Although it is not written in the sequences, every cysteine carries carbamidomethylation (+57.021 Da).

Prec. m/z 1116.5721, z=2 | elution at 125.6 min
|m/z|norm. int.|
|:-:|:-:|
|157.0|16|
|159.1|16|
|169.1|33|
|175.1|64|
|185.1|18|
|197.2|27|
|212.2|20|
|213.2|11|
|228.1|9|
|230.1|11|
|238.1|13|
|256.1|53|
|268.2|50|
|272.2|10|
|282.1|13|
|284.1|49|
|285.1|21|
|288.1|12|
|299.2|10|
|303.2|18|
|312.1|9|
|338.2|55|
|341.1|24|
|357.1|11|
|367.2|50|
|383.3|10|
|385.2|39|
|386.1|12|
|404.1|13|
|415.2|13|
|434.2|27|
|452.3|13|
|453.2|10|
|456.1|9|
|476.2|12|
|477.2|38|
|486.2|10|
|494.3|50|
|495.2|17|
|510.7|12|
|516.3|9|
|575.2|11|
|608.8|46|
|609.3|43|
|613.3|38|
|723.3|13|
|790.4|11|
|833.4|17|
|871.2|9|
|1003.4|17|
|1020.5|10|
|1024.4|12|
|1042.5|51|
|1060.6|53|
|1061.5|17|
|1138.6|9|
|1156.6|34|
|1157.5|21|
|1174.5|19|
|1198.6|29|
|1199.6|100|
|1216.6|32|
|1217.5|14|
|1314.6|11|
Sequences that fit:
1. SSQTPWTLDPVAVGALDYRR | very likely
Mods: none
Molecular formula: C99H154N28O31
Calculated monoisotopic mass: 2231.1335 Da
Error: -1.7 ppm
Intensity explained: 28%
Backbone bonds with an ion: 6 of 19
Source protein: Hydroxyethylthiazole kinase (thiM, Q8X7G3)
Taxon: Escherichia coli
Fragment annotation: {"y1 or b2": 175.1, "y3": 494.3, "y11(2+)": 608.8, "y4": 609.3, "y3-NH3": 477.2, "y11": 1216.6, "y11-H2O": 1198.6, "b3": 303.2, "y3 M+1": 495.2, "y7-NH3": 833.4, "Imm-W": 159.1, "b2-H2O": 157.0, "y11 M+1": 1217.5, "b4": 404.1, "y3-H2O": 476.2, "y9": 1020.5}

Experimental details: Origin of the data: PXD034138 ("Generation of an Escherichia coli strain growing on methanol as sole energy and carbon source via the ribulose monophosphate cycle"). The sample derives from Escherichia coli. Cell pellets were lysed in 8 M urea by sonication, then reduced (TCEP), alkylated (iodoacetamide) and digested with trypsin. Peptides were desalted on C18 and analysed by nanoLC (M-Class, C18) on an Orbitrap Fusion Lumos. Sample details: material: cells. The protease here was trypsin. What were the spectra measured on? Orbitrap Fusion Lumos. Fragment tolerance: 0.5 m/z.